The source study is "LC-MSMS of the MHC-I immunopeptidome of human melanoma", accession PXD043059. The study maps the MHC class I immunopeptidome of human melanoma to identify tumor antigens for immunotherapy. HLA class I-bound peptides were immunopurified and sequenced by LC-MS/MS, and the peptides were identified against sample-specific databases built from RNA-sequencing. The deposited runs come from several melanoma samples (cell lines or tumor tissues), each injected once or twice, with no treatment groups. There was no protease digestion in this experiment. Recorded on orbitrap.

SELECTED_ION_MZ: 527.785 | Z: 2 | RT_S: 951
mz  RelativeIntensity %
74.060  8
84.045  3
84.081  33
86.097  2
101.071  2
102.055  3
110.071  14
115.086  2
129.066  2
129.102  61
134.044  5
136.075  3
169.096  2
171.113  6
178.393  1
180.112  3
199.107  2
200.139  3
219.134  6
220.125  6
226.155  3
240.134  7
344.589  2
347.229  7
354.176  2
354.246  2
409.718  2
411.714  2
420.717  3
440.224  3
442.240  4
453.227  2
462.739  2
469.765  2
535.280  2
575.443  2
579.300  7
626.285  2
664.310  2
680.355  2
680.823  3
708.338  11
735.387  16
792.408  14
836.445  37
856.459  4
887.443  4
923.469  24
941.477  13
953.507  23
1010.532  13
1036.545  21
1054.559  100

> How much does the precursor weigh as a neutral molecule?
1053.555 Da, i.e. (m/z − 1.00728) × 2.

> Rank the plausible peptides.
TPSRHEKSL
Conf.: almost certain

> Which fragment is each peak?
74.060: a1
84.045: Imm-E-18
84.081: Imm-K-17
86.097: Imm-L/I
102.055: Imm-E
110.071: Imm-H
171.113: a2
199.107: b2
219.134: y2
347.229: y3
409.718: b7-18^2
442.240: b4
453.227: b8-18^2
579.300: b5
708.338: b6
735.387: int(PSRHEK)
836.445: b7
856.459: y7
923.469: b8
953.507: y8
1054.559: parent

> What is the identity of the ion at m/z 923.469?
What appears at m/z 923.469 is b8, namely the first 8 residues (TPSRHEKS), charge 1+.

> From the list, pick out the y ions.
y2, y3, y7 and y8.